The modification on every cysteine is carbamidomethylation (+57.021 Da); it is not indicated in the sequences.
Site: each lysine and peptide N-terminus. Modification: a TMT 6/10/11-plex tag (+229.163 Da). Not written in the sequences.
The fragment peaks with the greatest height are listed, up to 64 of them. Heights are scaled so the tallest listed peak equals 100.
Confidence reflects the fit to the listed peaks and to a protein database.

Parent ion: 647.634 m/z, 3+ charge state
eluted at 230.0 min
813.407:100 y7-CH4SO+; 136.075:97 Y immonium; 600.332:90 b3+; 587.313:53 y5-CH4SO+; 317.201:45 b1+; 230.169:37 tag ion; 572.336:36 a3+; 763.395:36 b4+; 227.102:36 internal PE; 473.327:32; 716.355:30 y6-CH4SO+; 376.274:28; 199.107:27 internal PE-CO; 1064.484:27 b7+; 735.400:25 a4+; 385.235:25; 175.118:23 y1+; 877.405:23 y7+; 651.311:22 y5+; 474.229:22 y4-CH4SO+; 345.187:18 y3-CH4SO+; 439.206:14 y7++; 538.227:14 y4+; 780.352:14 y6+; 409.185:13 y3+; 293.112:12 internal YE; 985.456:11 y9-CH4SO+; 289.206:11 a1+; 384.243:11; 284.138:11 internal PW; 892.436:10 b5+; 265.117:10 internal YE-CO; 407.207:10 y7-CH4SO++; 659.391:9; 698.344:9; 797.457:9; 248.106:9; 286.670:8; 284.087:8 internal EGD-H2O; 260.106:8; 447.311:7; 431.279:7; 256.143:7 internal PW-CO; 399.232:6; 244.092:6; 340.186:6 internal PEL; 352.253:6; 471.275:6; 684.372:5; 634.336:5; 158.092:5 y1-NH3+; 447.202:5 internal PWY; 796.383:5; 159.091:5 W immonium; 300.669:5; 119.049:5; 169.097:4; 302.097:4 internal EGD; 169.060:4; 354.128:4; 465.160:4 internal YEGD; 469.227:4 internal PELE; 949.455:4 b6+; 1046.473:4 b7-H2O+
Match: SPWYEGDPELESM(+15.99)R (0.99)
Mods: oxidation on M13; Share of listed intensity explained: 81%; Bonds covered: 11 of 13; Protein match: Flagellar associated protein (CHLRE_03g145387v5, A0A2K3DV98); Organism: Chlamydomonas reinhardtii; Precursor neutral mass: 1939.880 Da; Order not fixed by the main ion series: P2-W3, S12-M13

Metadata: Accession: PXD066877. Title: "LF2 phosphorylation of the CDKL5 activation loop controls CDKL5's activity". In terms of species, the sample is from Chlamydomonas reinhardtii. Sample conditions: method: TMT 6-plex, Q Exactive Plus. Proteins were proteolysed with trypsin. MS/MS fragmentation: HCD.